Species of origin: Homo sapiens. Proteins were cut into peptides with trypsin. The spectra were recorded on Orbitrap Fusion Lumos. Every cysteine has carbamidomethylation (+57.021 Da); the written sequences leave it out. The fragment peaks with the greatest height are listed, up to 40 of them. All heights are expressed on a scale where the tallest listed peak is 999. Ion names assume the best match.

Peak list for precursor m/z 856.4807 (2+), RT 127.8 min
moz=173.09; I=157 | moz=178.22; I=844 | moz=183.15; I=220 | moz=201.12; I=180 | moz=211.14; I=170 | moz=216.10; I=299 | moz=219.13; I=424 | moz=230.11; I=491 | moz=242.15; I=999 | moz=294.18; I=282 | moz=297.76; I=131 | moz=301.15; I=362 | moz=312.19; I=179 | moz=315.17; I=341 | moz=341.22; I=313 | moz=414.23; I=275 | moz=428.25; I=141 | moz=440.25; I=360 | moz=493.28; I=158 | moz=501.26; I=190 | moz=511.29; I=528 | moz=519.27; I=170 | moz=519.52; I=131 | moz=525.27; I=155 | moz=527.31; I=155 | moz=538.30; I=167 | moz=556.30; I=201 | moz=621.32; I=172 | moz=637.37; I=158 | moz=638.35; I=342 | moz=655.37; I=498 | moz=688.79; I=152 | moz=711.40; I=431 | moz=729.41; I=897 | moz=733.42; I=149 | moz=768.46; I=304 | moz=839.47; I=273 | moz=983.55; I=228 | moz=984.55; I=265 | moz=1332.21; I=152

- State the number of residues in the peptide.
  A total of 16 residues.

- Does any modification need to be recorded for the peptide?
  No.

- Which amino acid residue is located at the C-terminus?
  Valine, symbol V.

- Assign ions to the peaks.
  y2 +TV (219.13), y5 +TQA (519.27), y7 +PL (729.41), b2 +LQ (242.15), b3 +V (341.22), b5 +TN (556.30), b6 +V (655.37), b7 +L (768.46), b9 +SQ (983.55), y2-H2O (201.12), y5-H2O (501.26), y7-H2O (711.40), y8-H2O (839.47), b5-H2O (538.30), b6-H2O (637.37), b6-NH3 (638.35), internal-AT (173.09), internal-PL-CO (183.15), internal-PL (211.14), internal-TN (216.10), internal-TQ (230.11), internal-PLT-H2O (294.18), internal-TQA (301.15), internal-PLT (312.19), internal-VTN (315.17), internal-VTNV (414.23), internal-TNVL (428.25), internal-QPLT (440.25), internal-PLTQA (511.29), b9+i (984.55)

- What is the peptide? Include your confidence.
  LQVTNVLSQPLTQATV 99%